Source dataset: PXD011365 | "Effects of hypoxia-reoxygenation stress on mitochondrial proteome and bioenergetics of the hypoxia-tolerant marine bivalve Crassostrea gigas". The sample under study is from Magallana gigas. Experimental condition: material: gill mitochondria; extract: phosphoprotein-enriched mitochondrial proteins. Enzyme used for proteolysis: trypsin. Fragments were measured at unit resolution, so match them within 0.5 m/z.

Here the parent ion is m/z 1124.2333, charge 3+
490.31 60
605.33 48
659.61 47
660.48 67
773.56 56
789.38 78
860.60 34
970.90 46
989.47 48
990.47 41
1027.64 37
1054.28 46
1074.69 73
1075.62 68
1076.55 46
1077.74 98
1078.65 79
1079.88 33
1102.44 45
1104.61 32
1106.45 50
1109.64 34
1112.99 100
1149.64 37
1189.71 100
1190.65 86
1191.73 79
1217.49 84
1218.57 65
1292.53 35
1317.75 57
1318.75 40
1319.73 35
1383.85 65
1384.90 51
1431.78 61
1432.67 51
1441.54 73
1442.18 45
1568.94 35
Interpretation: RAFDDAIAELDTLNEESYKDSTLIMQLLR
How sure: 0.99
Modified residues: none
Formula: C146H236N38O51S
Calculated mass: 3369.6762 Da
Bonds covered: 12 of 28
Precursor neutral mass: 3369.678 Da
Residues whose order the peaks leave open: R1-D4, A6-I7, L10-D11, T12-L13, N14-Y18, S21-L23, M25-R29
Fragment matches: 660.48: y5, 773.56: y6, 1074.69: y9, 1189.71: y10, 1317.75: y11, 970.90: y16(2+), 1077.74: y18(2+), 1383.85: y24(2+), 1441.54: y25(2+), 490.31: b4, 605.33: b5, 789.38: b7, 860.60: b8, 989.47: b9, 1217.49: b11, 1431.78: b13, 1190.65: y10+i, 1218.57: b11+i, 1432.67: b13+i